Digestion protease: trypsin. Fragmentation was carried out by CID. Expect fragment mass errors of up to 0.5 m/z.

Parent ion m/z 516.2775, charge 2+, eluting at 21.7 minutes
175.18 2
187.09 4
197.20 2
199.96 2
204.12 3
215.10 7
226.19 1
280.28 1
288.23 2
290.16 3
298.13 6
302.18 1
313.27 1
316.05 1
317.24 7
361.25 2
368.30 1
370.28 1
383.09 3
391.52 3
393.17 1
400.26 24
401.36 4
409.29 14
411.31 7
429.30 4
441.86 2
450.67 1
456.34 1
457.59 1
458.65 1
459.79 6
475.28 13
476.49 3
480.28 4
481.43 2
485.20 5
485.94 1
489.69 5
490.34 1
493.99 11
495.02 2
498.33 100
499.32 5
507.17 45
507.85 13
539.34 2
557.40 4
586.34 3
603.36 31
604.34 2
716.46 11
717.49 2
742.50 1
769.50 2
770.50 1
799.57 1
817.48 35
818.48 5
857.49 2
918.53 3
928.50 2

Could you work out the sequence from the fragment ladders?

In neutral form, the 2+ precursor at m/z 516.2775 has a mass of 1030.540 Da.

y ions: C-terminus first, starting mass water plus a proton (19.018):
y2 290.16: +271.14 = possibly D + R (order not shown)
y3 361.25: +71.09 = A
y4 475.28: +114.03 = N
y5 603.36: +128.08 = K/Q
y6 716.46: +113.10 = L/I
y7 817.48: +101.02 = T
y8 918.53: +101.05 = T
Subtracting the last y ion from MH+: 113.02 = L/I

b ions, from the N-terminus, starting at a proton (1.007):
b2 215.10: +214.09 = possibly D + V, or L/I + T (order not shown)
b4 429.30: +214.20 = possibly D + V, or L/I + T (order not shown)
b5 557.40: +128.10 = K/Q

Result: LTTL(K/Q)NA(271.14 Da), incomplete where a mass is shown. I and L are not distinguished.

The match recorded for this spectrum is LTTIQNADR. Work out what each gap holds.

Gap 271.14 -> DR (271.128)
The peptide's calculated mass is 1030.541 Da.

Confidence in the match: secure
Interpreted peaks:
290.16,y2
361.25,y3
475.28,y4
603.36,y5
716.46,y6
817.48,y7
409.29,y7^2
918.53,y8
459.79,y8^2
215.10,b2
429.30,b4
557.40,b5
586.34,y5-NH3
400.26,y7-H2O^2
411.31,b4-H2O
539.34,b5-H2O
288.23,a3
507.17,prec-H2O^2
604.34,y5 iso1
717.49,y6 iso1
818.48,y7 iso1